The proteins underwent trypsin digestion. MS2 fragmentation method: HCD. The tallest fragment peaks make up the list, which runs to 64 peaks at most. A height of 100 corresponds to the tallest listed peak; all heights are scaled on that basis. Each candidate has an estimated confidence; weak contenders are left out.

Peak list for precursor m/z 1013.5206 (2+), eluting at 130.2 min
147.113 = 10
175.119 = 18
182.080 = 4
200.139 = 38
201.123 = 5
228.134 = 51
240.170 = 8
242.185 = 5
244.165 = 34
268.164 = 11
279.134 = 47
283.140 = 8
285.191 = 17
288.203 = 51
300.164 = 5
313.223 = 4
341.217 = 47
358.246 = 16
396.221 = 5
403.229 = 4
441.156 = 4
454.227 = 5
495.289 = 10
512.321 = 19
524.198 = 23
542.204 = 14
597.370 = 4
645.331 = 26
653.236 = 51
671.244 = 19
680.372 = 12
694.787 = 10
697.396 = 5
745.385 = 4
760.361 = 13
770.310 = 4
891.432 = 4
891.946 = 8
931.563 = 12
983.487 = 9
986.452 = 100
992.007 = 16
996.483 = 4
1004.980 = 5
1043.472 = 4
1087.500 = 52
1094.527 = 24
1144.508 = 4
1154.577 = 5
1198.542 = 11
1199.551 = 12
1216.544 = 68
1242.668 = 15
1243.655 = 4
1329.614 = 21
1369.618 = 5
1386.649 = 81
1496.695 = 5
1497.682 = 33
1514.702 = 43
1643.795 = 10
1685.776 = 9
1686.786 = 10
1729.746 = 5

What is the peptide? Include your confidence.
NILK[Carbamyl]QGIETPEDQNDLR - 99%

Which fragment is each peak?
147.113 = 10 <none>
175.119 = 18 <y1>
182.080 = 4 <none>
200.139 = 38 <a2>
201.123 = 5 <none>
228.134 = 51 <b2>
240.170 = 8 <none>
242.185 = 5 <none>
244.165 = 34 <none>
268.164 = 11 <none>
279.134 = 47 <none>
283.140 = 8 <none>
285.191 = 17 <int(LK[Carbamyl])>
288.203 = 51 <y2>
300.164 = 5 <int(K[Carbamyl]Q)>
313.223 = 4 <a3>
341.217 = 47 <b3>
358.246 = 16 <none>
396.221 = 5 <none>
403.229 = 4 <y3>
441.156 = 4 <none>
454.227 = 5 <none>
495.289 = 10 <b4-NH3>
512.321 = 19 <b4>
524.198 = 23 <none>
542.204 = 14 <none>
597.370 = 4 <none>
645.331 = 26 <y5>
653.236 = 51 <none>
671.244 = 19 <none>
680.372 = 12 <b6-NH3>
694.787 = 10 <none>
697.396 = 5 <b6>
745.385 = 4 <none>
760.361 = 13 <y6>
770.310 = 4 <none>
891.432 = 4 <y15-NH3++>
891.946 = 8 <none>
931.563 = 12 <none>
983.487 = 9 <none>
986.452 = 100 <y8>
992.007 = 16 <none>
996.483 = 4 <none>
1004.980 = 5 <none>
1043.472 = 4 <none>
1087.500 = 52 <y9>
1094.527 = 24 <none>
1144.508 = 4 <none>
1154.577 = 5 <none>
1198.542 = 11 <y10-H2O>
1199.551 = 12 <y10-H2O isotope>
1216.544 = 68 <y10>
1242.668 = 15 <none>
1243.655 = 4 <none>
1329.614 = 21 <y11>
1369.618 = 5 <y12-NH3>
1386.649 = 81 <y12>
1496.695 = 5 <y13-H2O>
1497.682 = 33 <y13-NH3>
1514.702 = 43 <y13>
1643.795 = 10 <none>
1685.776 = 9 <none>
1686.786 = 10 <none>
1729.746 = 5 <none>

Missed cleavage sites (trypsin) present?
No missed sites.